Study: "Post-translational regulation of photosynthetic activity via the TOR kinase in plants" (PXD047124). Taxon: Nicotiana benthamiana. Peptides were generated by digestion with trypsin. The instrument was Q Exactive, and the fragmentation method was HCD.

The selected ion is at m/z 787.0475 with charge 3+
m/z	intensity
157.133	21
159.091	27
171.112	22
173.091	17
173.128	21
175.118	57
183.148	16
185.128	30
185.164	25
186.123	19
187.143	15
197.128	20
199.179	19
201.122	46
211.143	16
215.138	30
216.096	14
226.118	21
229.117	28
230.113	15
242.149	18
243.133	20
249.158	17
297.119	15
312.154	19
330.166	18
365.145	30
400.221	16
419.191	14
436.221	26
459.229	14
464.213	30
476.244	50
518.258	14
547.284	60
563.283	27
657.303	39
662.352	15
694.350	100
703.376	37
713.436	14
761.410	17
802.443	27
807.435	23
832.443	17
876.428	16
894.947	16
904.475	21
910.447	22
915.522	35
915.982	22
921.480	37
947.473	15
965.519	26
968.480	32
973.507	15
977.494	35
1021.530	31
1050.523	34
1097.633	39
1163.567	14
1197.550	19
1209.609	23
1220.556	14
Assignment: YSNVVVGLNDTM[+15.9949]ENLFASVDR
Posterior probability: 99%
Lower-ranked matches: -
Mods: oxidation on M12 | Elemental formula: C101H159N27O36S | Precursor error: +1.9 ppm | Cleavages seen: 13 of 20 | Measured neutral mass: 2358.121 Da | Residues the ladder does not order: Y1-N3, G7-L8, N9-T11, S18-D20
Fragment assignments:
y1: 175.118
y4-NH3++: 230.113
b3: 365.145
int(SNVV): 400.221
a4: 436.221
b4: 464.213
y4: 476.244
y5: 547.284
b5: 563.283
b6: 662.352
y6: 694.350
y7: 807.435
b8: 832.443
y8: 921.480
y9: 1050.523
y10: 1197.550